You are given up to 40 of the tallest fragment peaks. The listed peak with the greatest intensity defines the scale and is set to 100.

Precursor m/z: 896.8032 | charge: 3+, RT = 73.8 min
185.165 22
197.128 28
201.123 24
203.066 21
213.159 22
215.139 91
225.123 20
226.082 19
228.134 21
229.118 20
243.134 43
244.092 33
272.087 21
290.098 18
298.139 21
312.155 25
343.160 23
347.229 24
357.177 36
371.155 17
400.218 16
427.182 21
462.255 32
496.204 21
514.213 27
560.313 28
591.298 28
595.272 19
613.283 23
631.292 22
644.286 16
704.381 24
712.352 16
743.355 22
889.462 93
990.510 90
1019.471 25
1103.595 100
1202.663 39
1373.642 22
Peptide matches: {"EISDSVVDTALNELVLTGQLEDSLK": "90%"}
Mods: none | Elemental formula: C115H194N28O45 | Precursor error: +4.6 ppm | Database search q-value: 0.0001 | Protein match: DUF1002 domain-containing protein (RIL182_01082, C7G6H8) | Location: 259-283 | Species: Roseburia intestinalis | Stretches of unproven order: E1-I2, S3-V6, V7-E13, G18-Q19, S23-K25
Ion assignments: 347.229 = y3 | 462.255 = y4 | 591.298 = y5 | 704.381 = y6 | 889.462 = y8 | 990.510 = y9 | 1103.595 = y10 | 1202.663 = y11 | 243.134 = b2 | 631.292 = b6 | 1373.642 = b13 | 225.123 = b2-18 | 312.155 = b3-18 | 427.182 = b4-18 | 514.213 = b5-18 | 613.283 = b6-18 | 712.352 = b7-18 | 215.139 = a2 | 185.165 = internal LV-28 | 201.123 = internal IS | 203.066 = internal SD | 213.159 = internal LV | 226.082 = internal NE-18 | 228.134 = internal LN | 244.092 = internal NE | 272.087 = internal SDS-18 | 290.098 = internal SDS | 357.177 = internal LNE | 400.218 = internal TALN

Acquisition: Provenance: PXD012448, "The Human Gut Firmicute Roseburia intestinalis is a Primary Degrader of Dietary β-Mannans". The sample material stems from Roseburia intestinalis L1-82. Conditions of this sample: strain: L1-82; genome: PRJNA30005; medium: YCFA with 0.5% glucose; time: mid-exponential phase. Digestion of the proteins employed trypsin. Instrument: Q Exactive; fragmentation: HCD.